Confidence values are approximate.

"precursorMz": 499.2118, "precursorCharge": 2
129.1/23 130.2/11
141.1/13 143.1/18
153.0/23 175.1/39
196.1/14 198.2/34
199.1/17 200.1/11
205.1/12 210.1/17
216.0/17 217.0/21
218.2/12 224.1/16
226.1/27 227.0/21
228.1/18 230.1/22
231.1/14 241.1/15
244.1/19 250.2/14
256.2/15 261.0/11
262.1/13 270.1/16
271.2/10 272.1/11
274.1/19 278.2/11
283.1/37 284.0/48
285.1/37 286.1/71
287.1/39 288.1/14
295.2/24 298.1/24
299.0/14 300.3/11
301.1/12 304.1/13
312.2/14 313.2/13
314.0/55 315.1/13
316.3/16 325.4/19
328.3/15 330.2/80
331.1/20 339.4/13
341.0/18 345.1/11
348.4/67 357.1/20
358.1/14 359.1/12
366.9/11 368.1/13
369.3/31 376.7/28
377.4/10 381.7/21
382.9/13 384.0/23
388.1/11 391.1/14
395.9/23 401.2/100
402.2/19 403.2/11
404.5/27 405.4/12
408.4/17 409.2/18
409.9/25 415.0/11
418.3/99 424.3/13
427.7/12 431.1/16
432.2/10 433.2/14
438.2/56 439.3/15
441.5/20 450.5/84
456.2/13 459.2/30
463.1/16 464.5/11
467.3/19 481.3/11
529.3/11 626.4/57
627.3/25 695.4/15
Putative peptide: M(+15.99)GS(+79.97)PKPER
Assignment confidence: high
Molecular formula: C37H65N12O16PS
Calculated monoisotopic mass: 996.4100 Da
Mass error: -0.9 ppm
Intensity explained: 20%
Neutral mass: 996.409 Da
Ion assignments: 175.1 y1, 205.1 b2, 274.1 b3-H3PO4, 304.1 y2, 314.0 y5(2+), 401.2 y3, 402.2 y3 isotope, 450.5 p-H3PO4(2+), 529.3 y4, 626.4 y5, 627.3 y5 isotope, 695.4 y6-H3PO4

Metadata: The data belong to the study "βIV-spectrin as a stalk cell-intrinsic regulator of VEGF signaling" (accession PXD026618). The sample was prepared from Mus musculus. Note that the instrument was Orbitrap Fusion Lumos. The fragment scans are low resolution (about ±0.5 m/z).